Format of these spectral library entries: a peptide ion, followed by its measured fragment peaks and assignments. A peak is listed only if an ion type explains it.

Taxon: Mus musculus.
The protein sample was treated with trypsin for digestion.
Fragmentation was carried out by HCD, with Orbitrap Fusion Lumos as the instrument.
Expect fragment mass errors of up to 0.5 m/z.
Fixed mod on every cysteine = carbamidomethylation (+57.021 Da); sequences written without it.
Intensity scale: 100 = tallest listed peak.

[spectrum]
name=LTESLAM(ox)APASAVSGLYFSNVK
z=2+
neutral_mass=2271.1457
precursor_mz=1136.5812
1439.65 <100> y14+
1440.67 <86> y14+ M+1
1510.67 <28> y15+
1511.68 <24> y15+ M+1
1014.45 <23> y9+
1658.67 <18> y16+ M+1
833.26 <16> b8+
1657.77 <15> y16+
1113.51 <13> y10+
594.29 <12> y5+
757.29 <11> y6+
597.17 <10> b6-H2O+
1015.49 <10> y9+ M+1
815.36 <10> b8-H2O+
447.20 <9> y4+
1184.53 <9> y11+
927.43 <9> y8+
147.05 <9> y1+
413.22 <8> b4-H2O+
1728.80 <8> y17+
431.12 <8> b4+
1114.51 <7> y10+ M+1
615.23 <7> b6+
744.15 <7> b7-H2O+
1342.59 <6> y13+
526.09 <6> b5-H2O+
516.23 <6> a5+
1271.71 <6> y12+
360.12 <6> y3+
544.26 <5> b5+
215.14 <5> b2+
1343.66 <5> y13+ M+1
Est. probability: 99%

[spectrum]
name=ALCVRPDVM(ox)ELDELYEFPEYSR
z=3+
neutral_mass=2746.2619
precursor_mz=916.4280
798.31 <100> y6+
651.23 <99> y5+
1090.38 <97> y8+
927.34 <81> y7+
1091.42 <59> y8+ M+1
928.35 <45> y7+ M+1
773.24 <35> b13++
594.26 <35> b10++
799.29 <33> y6+ M+1
708.28 <31> b12++
911.43 <28> b8+
1187.48 <25> b10+
600.27 <25> b5+
1203.45 <23> y9+
1058.40 <19> b9+
1447.44 <18> y11+
1448.57 <17> y11+ M+1
1544.59 <16> b13+
829.35 <16> b14++
1545.61 <15> b13+ M+1
1204.49 <14> y9+ M+1
157.10 <14> a2+
912.40 <14> b8+ M+1
245.04 <13> y2-NH3+
1188.52 <12> b10+ M+1
1300.64 <12> b11+
1301.50 <11> b11+ M+1
425.16 <11> y3+
1332.49 <11> y10+
1059.47 <11> b9+ M+1
634.19 <10> y5-NH3+
1658.66 <10> b14+ M+1
399.72 <10> y6++
1657.60 <10> b14+
326.17 <10> y5++
909.35 <9> y7-H2O+
1415.56 <9> b12+
262.20 <9> y2+
345.14 <9> b3+
529.67 <8> b9++
185.15 <8> b2+
650.71 <8> b11++
554.18 <8> y4+
Est. probability: 99%

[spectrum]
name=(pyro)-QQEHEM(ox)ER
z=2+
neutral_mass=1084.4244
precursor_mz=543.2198
534.15 <100> precursor-H2O++
175.19 <42> y1+
478.67 <31> y7-H2O++
506.02 <25> b4+
580.14 <24> y4+
911.42 <23> b7+
157.00 <17> y1-H2O+
110.04 <16> imm. H
635.20 <15> b5+
304.10 <15> y2+
Est. probability: 95%